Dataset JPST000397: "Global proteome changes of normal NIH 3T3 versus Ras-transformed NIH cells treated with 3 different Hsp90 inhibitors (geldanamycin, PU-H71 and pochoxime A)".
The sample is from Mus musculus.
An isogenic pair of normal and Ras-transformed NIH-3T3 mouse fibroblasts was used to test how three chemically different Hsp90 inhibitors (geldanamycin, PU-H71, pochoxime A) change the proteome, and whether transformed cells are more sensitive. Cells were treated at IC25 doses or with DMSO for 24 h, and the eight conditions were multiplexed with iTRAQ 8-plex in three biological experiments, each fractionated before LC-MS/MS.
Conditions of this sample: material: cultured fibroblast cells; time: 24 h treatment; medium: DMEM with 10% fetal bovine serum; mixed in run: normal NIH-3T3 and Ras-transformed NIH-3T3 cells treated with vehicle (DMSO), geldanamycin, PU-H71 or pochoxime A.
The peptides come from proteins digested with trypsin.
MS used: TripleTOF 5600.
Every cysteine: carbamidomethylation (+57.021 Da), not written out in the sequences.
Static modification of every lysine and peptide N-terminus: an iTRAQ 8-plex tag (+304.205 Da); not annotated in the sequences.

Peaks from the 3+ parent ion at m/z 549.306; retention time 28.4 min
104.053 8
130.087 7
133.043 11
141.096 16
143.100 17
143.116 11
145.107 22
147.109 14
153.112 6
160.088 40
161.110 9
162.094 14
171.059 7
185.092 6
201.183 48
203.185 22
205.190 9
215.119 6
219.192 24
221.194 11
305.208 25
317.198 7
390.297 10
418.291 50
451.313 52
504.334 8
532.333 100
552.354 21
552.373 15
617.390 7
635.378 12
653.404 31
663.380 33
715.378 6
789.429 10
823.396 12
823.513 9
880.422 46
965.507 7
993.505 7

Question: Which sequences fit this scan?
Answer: INMCGLTTK, 99%

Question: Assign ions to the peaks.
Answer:
532.333  b(2)
451.313  y(1)
418.291  b(1)
880.422  b(5)
663.380  b(3)
653.404  y(3)
305.208  intact tag
552.354  y(2)
635.378  a(3)
823.396  b(4)
390.297  a(1)
823.513  y(5)
104.053  immonium M
504.334  a(2)
965.507  a(6)
993.505  b(6)

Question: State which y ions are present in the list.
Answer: y1, y2, y3 and y5.

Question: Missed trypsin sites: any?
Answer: No missed cleavages.

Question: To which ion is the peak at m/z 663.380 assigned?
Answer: Identity of m/z 663.380: b(3) - the first 3 residues (INM), charge 1+.

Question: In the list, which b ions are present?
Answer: b1, b2, b3, b4, b5 and b6.